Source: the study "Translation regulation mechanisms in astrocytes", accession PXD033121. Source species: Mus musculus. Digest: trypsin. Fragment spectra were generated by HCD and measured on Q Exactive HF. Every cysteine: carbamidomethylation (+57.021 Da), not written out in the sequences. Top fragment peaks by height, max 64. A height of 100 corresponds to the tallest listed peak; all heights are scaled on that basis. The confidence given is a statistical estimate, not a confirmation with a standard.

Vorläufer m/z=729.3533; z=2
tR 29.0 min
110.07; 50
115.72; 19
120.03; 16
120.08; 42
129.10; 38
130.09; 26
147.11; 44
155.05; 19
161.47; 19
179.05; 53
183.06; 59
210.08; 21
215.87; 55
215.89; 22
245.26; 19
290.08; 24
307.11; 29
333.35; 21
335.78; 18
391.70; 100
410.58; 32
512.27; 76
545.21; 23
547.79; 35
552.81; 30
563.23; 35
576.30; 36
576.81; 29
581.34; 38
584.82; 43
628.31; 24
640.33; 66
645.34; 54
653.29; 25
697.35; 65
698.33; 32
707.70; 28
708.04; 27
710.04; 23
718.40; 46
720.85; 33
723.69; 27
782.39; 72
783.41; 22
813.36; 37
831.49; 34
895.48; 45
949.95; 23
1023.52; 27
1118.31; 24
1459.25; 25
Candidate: M[+15.9949]REIVHIQAGQC - 0.50; M[+15.9949]REIVHLQAGQC - 0.50
Measured neutral mass: 1456.692 Da
Peak annotations under the best match: 110.07 is imm(H), 179.05 is y1, 290.08 is y2-NH3, 307.11 is y2, 391.70 is b6++, 512.27 is b8++, 547.79 is b9++, 563.23 is y5, 576.30 is b10++, 581.34 is b5-CH4SO, 628.31 is b5-NH3, 640.33 is b11++, 645.34 is b5, 697.35 is prec-CH4SO++, 718.40 is b6-CH4SO, 720.85 is prec-NH3++, 782.39 is b6, 813.36 is y7, 895.48 is b7, 1023.52 is b8